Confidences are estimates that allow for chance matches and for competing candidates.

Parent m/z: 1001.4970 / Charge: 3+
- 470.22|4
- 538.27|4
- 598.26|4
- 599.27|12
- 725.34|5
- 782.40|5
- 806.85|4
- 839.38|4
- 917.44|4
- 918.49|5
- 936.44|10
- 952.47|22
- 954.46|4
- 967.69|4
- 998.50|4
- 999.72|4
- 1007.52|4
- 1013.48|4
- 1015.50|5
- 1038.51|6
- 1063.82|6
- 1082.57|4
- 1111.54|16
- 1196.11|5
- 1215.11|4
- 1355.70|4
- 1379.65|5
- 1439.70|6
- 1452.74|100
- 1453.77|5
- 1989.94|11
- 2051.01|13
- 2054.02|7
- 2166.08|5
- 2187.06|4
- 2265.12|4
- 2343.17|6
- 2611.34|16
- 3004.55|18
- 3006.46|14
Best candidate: ELQNAPDAIPESGVEPPPLDTAWVEATR 0.60
Neutral mass: 3001.469 Da
Interpreted peaks:
* 470.22 = int PESGV
* 538.27 = b5-H2O+
* 599.27 = int PESGVE
* 782.40 = y14-H2O++
* 839.38 = b8+
* 952.47 = b9+
* 1215.11 = y23-H2O++
* 1355.70 = y12+
* 1452.74 = y13+
* 2051.01 = y19+

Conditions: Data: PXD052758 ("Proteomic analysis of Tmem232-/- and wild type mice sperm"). Origin (species): Mus musculus. Sample conditions: material: sperm from caudal epididymis; time: 8 weeks old; multiplexed genotypes: Tmem232 knockout and wild type. Proteins were cut into peptides with trypsin. For these measurements the instrument was timsTOF Pro. Peaks come from MaxQuant's processed lists, in which most multiply charged fragments are given as 1+.